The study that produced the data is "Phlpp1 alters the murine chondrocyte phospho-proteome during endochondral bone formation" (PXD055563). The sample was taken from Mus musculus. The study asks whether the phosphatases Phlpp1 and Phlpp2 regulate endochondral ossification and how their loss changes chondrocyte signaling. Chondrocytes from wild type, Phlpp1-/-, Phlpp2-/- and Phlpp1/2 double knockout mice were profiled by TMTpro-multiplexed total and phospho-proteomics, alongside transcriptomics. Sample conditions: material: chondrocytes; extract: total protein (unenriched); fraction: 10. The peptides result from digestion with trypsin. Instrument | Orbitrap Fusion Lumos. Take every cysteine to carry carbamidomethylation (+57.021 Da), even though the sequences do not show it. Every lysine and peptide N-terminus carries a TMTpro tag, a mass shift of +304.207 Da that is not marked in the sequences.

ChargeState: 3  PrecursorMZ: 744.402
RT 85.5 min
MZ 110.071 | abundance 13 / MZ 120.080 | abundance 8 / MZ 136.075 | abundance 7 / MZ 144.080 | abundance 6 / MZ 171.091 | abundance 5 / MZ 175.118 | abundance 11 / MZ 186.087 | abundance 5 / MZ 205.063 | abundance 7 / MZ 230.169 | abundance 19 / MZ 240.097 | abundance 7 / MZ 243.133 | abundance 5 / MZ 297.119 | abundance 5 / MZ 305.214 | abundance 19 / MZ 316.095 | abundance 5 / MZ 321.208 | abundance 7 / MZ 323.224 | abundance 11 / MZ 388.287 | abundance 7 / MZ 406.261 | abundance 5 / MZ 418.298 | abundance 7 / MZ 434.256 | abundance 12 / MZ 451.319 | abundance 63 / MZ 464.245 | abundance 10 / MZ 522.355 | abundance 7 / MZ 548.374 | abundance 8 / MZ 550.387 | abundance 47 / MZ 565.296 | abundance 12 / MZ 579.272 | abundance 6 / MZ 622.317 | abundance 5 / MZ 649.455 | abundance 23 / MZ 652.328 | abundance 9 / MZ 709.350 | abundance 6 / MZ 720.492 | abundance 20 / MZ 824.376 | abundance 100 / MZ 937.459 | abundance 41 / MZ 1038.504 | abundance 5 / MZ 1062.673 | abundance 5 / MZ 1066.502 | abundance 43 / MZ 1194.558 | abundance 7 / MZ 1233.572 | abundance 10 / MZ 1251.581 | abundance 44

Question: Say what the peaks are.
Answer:
451.319 → y1 +K
550.387 → y2 +V
649.455 → y3 +V
720.492 → y4 +A
434.256 → b1 +E
565.296 → b2 +M
652.328 → b3 +S
709.350 → b4 +G
824.376 → b5 +D
937.459 → b6 +L
1066.502 → b7 +E
1194.558 → b8 +Q
1251.581 → b9 +G
1233.572 → b9-H2O
406.261 → a1
1038.504 → a7
186.087 → int(QG)
205.063 → int(GM[+15.9949])
243.133 → int(LE)
305.214 → intact tag

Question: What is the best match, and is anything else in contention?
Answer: EMSGDLEQGM[+15.9949]LAVVK
Conf.: confident
Other contenders: none close

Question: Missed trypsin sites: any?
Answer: None.